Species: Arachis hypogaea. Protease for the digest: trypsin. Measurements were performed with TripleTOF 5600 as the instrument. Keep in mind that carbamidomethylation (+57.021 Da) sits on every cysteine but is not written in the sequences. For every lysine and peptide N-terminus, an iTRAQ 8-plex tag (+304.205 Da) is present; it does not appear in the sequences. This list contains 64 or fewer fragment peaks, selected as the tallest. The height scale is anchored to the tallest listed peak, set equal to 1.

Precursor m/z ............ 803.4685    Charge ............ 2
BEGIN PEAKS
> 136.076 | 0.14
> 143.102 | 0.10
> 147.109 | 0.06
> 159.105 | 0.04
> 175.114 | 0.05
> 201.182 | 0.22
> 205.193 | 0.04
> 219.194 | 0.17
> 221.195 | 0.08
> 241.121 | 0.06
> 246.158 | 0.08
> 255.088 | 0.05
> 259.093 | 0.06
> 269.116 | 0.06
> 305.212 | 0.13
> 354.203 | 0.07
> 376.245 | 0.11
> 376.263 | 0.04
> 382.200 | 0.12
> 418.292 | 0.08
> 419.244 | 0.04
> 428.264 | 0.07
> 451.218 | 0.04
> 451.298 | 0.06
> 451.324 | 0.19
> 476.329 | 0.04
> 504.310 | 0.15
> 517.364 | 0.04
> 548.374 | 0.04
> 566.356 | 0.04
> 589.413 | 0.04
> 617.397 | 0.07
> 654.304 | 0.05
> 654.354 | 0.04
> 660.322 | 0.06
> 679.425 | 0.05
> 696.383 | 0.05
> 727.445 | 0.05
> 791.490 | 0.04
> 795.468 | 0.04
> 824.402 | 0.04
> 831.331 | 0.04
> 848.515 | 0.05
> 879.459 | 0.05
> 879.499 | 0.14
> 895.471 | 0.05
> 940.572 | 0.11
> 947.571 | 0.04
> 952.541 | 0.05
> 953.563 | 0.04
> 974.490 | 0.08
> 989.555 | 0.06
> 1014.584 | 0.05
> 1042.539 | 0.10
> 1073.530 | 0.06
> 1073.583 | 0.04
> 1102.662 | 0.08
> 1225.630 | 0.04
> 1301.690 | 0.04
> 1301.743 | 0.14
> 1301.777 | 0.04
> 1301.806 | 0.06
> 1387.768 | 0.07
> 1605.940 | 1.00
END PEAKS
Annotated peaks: 451.324: y1, 989.555: y5, 1102.662: y6, 376.245: b1, 504.310: b2, 617.397: b3, 879.499: b5, 1042.539: b6, 136.076: Y immonium, 305.212: tag ion
Peptide: AQLFDYLK
Est. probability: 0.90
Could also be: none found
Modifications: only the fixed ones
Chemical formula: C62[13C]14H120N16[15N]2O19
Mass error: -10.1 ppm
Explained intensity: 21%
Precursor neutral mass: 1604.922 Da